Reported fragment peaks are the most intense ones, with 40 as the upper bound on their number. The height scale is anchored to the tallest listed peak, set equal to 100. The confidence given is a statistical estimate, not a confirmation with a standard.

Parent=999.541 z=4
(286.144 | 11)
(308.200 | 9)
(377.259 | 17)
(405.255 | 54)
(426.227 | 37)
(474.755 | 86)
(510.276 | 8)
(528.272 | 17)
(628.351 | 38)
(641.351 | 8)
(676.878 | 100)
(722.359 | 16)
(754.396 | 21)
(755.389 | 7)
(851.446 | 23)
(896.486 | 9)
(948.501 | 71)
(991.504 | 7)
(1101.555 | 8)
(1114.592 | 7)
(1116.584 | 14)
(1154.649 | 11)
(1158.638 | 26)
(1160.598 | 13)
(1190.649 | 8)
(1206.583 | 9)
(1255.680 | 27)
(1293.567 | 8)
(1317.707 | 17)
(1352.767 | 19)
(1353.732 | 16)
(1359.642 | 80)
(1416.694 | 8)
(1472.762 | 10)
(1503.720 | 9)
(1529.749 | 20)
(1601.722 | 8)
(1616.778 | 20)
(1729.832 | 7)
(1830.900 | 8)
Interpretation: LEVSVDGLTLSPDPEERPGAEGAPLLPPPLPPPSPPGSGR
Conf.: low
Precursor neutral mass: 3994.135 Da
Fragment assignments: 676.878 y14++, 474.755 y10++, 948.501 y10, 405.255 int(LPPP), 628.351 y13++, 426.227 y9++, 1158.638 y12, 851.446 y9, 754.396 y8, 286.144 int(DGL), 308.200 int(LPP), 896.486 b9-H2O

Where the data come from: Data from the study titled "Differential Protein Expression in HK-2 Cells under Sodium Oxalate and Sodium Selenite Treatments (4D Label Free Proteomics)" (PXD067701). Derived from Homo sapiens. Conditions of this sample: strain: HK-2; material: cells; treatment: sodium oxalate. The protease here was trypsin. Peptides were fragmented with HCD and the spectra were recorded on Q Exactive.